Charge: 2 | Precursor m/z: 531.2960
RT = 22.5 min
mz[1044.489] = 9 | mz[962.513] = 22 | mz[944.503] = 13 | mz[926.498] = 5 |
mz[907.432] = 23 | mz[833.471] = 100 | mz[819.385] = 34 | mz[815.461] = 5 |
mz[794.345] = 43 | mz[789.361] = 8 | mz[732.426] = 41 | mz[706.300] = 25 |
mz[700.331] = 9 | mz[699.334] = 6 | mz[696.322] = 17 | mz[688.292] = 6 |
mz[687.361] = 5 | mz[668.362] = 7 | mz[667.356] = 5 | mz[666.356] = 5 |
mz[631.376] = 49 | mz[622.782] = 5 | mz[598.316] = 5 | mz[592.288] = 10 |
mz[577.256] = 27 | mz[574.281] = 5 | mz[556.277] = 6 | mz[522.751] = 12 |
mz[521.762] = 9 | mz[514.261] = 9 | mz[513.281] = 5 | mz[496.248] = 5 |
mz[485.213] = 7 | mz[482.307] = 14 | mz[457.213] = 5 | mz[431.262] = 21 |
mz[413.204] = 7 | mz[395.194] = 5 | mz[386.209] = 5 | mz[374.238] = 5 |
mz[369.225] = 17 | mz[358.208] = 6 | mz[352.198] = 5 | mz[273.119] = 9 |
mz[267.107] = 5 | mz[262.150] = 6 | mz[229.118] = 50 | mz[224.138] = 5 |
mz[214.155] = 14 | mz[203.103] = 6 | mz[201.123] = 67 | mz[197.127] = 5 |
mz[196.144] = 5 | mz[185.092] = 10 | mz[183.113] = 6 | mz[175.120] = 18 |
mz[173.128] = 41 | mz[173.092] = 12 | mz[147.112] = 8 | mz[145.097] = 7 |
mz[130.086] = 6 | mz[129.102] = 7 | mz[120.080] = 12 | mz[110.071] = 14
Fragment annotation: 147.112 y_1, 374.238 y_3, 431.262 y_4, 631.376 y_6, 732.426 y_7, 833.471 y_8, 962.513 y_9, 229.118 b_2, 129.102 y_1-H2O, 130.086 y_1-NH3, 815.461 y_8-H2O, 944.503 y_9-H2O, 413.204 b_4-H2O, 201.123 a_2, 185.092 int. TT-H2O, 203.103 int. TT, 273.119 int. TGN
Interpretation: VETTVTGNIK, probability 0.99
Chemical formula: C45H80N12O17
Calculated monoisotopic mass: 1060.5764 Da
Mass error: +0.9 ppm
Bonds covered: 7 of 9
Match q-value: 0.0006
Species: Rattus norvegicus
Precursor neutral mass: 1060.577 Da
Order not fixed by the main ion series: V5-T6, N8-I9

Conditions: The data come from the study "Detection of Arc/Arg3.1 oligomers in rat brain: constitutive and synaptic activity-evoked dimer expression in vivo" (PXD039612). The sample was obtained from Rattus norvegicus. Cleavage enzyme: trypsin. The instrument was Orbitrap Exploris 480, and the fragmentation method was HCD.